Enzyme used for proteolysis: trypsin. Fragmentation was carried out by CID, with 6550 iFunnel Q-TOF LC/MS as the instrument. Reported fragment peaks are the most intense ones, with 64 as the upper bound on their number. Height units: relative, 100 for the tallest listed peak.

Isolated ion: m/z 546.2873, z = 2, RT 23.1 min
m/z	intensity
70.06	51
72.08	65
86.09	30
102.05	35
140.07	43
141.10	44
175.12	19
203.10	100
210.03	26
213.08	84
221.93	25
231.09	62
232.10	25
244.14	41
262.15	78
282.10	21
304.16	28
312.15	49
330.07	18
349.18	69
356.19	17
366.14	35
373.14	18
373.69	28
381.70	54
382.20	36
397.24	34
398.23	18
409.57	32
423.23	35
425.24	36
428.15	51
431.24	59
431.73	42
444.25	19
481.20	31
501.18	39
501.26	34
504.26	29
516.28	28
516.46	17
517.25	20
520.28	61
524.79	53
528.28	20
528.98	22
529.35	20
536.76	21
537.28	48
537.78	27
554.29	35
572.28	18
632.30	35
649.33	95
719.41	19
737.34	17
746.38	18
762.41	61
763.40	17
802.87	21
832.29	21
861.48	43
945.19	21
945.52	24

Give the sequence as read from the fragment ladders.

A precursor at m/z 546.2873 with charge 2+ means a neutral mass of 1090.560 Da.

y-ion series, C-terminus onward, starting at 19.018 (water plus a proton):
y1 175.12: +156.10 = R
y2 262.15: +87.03 = S
y3 349.18: +87.03 = S
y4 520.28: +171.10 = K(+43.01)
y5 649.33: +129.05 = E
y6 762.41: +113.08 = L/I
y7 861.48: +99.07 = V
MH+ - last y ion: 230.09 = possibly E + T

Reading, N- to C-terminus: [230.09 Da]VLEK(carb)SSR (unresolved stretches are given as masses). I and L are not distinguished.

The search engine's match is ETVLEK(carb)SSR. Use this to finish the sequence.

The gap of 230.09 is ET, calculated 230.090.
Total: 1090.562 Da calculated, 1090.560 Da from the precursor.

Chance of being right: 90%
Marked peaks:
ion	m/z
immonium V	72.08
immonium L/I	86.09
a1	102.05
y1	175.12
a2	203.10
b2-H2O	213.08
b2	231.09
y2-H2O	244.14
y2	262.15
b3-H2O	312.15
y3	349.18
y6++	381.70
b4-H2O	425.24
y7++	431.24
int. LEK(carb)S	501.26
y4	520.28
p-H2O++	537.28
p-NH3++	537.78
b5-H2O	554.29
y5-NH3	632.30
y5	649.33
y6	762.41
y7	861.48